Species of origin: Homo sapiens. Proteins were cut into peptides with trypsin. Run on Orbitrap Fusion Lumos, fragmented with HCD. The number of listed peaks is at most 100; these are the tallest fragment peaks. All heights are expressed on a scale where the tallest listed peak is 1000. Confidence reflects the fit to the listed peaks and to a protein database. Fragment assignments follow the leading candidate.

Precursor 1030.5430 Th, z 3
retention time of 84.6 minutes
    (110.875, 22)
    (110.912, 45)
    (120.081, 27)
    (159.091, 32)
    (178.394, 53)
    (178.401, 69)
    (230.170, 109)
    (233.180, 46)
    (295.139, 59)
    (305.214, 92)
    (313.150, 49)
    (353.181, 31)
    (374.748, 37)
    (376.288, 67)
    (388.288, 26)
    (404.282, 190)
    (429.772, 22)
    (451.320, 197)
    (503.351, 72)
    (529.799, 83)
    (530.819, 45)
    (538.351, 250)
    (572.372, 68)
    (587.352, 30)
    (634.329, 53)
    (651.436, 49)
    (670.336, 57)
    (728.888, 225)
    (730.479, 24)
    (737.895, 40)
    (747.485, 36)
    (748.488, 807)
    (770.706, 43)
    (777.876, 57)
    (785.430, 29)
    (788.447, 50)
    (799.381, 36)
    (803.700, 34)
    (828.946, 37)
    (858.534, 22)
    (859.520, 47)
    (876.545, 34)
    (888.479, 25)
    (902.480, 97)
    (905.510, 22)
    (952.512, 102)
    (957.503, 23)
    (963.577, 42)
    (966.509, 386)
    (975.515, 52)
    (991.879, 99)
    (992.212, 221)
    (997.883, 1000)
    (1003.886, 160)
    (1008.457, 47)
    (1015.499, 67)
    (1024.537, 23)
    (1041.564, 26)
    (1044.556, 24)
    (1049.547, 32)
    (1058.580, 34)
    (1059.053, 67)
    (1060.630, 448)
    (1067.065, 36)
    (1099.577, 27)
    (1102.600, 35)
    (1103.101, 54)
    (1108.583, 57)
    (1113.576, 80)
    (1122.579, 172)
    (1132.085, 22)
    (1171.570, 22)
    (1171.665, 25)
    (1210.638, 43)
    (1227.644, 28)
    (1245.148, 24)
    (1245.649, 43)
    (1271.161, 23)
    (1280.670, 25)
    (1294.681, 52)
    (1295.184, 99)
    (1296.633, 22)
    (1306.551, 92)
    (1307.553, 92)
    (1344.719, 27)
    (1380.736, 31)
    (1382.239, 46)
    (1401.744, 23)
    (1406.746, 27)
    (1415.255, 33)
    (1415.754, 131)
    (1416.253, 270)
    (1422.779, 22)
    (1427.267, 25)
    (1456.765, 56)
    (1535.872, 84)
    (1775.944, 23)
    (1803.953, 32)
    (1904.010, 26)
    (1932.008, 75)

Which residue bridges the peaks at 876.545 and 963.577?
The match is serine (S): gap 87.032, residue mass 87.032.

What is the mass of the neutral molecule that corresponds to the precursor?
That works out to 3088.607 Da: (m/z − 1.00728) × 3.

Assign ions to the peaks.
451.320	y1 +K[+304.2071]
538.351	y2 +S
651.436	y3 +L
748.488	y4 +P
374.748	y4++
876.545	y5 +Q
963.577	y6 +S
1060.630	y7 +P
530.819	y7++
1422.779	y10 +SFQ
1535.872	y11 +L
1102.600	y18++
1210.638	y20++ +SE
404.282	b1 +[+304.2071]-V
503.351	b2 +V
777.876	b12++
1015.499	b16++
1171.570	b19++ +PSQ
730.479	y4-H2O
858.534	y5-H2O
859.520	y5-NH3
429.772	y5-H2O++
1171.665	y8-NH3
1245.148	y21-H3PO4++
1294.681	y22-H3PO4++
572.372	b3-H3PO4
788.447	b5-H3PO4
902.480	b7-H3PO4
1058.580	b8-H3PO4
529.799	b8-H3PO4++
1456.765	b12-H3PO4
728.888	b12-H3PO4++
785.430	b13-H3PO4++
828.946	b14-H3PO4++
1803.953	b15-H3PO4
1932.008	b16-H3PO4
966.509	b16-H3PO4++
1122.579	b19-H3PO4++
1227.644	b21-H3PO4++
1271.161	b22-H3PO4++
376.288	a1
997.883	precursor-H3PO4+++
1024.537	precursor-H2O+++
295.139	QPS-H2O internal
313.150	QPS internal
120.081	imm F
305.214	whole tag
1103.101	y18++ 13C
1245.649	y21-H3PO4++ 13C
1295.184	y22-H3PO4++ 13C

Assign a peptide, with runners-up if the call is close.
[+304.2071]-VVS[+79.9663]SEGGRPSVDLSFQPSQPLSK[+304.2071]
ID confidence: near certain, 98%

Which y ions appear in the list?
y1, y2, y3, y4, y5, y6, y7, y10, y11, y18 and y20.

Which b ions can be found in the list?
b1, b2, b12, b16 and b19.

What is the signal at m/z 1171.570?
That's b19++ at m/z 1171.570, in other words the first 19 residues (VVSSEGGRPSVDLSFQPSQ), charge 2+.